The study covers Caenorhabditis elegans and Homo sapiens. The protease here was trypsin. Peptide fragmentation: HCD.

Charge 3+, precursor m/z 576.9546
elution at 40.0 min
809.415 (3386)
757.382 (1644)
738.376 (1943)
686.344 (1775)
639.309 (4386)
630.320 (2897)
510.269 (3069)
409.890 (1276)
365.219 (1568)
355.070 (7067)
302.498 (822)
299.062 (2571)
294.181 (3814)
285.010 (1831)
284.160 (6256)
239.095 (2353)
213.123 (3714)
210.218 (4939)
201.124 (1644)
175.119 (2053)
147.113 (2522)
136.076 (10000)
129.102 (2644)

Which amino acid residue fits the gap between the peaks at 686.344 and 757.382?
The residue matching the gap of 71.038 is alanine (A), residue mass 71.037.

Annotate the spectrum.
175.119 (y1), 510.269 (y4), 639.309 (y5), 738.376 (y6), 809.415 (y7), 686.344 (b6), 757.382 (b7), 213.123 (b2-17), 136.076 (imm. Y)

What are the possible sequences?
KTDINNAYAVEATYR
Assignment confidence: very strong, 99%